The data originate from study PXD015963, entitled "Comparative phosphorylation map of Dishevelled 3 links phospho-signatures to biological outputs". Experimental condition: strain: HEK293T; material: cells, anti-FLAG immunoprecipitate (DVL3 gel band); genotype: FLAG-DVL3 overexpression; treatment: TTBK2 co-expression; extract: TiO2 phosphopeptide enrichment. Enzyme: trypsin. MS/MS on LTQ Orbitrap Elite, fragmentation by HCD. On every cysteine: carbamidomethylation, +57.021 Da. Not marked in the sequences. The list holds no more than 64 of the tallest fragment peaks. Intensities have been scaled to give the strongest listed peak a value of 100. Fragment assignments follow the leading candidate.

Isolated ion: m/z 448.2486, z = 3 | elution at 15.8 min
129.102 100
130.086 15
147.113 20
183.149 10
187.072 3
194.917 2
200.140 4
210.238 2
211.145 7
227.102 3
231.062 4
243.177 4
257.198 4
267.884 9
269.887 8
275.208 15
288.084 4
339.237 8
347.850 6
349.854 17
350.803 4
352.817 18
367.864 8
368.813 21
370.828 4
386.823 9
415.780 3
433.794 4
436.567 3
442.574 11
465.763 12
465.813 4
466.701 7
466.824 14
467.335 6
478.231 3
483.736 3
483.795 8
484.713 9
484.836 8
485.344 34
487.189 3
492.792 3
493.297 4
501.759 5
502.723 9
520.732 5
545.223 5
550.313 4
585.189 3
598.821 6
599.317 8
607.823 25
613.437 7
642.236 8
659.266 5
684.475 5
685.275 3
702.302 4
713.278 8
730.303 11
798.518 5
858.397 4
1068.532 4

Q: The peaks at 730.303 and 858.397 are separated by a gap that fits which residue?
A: The residue matching the gap of 128.094 is lysine (K), residue mass 128.095.

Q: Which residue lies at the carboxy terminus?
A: Lysine [K].

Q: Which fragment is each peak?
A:
129.102 y1-H2O
130.086 y1-NH3
147.113 y1
227.102 b2-NH3
243.177 y4^2
257.198 y2-H2O
275.208 y2
288.084 int(DDG)
339.237 int(KPI)
442.574 prec-NH3^3
467.335 y4-H2O
478.231 b9^2
483.795 y9-H2O^2
485.344 y4
492.792 y9^2
545.223 b5
550.313 y10^2
598.821 b11^2
599.317 y11-NH3^2
607.823 y11^2
613.437 y5
642.236 b6-NH3
659.266 b6
684.475 y6
702.302 a7
713.278 b7-NH3
730.303 b7
798.518 y7
858.397 b8
1068.532 b10

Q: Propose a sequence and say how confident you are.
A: KDDGENAKPIKK
How sure: 0.99

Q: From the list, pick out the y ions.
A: y1, y2, y4, y5, y6, y7, y9, y10 and y11.

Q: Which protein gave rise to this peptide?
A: Ribonucleases P/MRP protein subunit POP1 (POP1, Q99575), residues 387 to 398.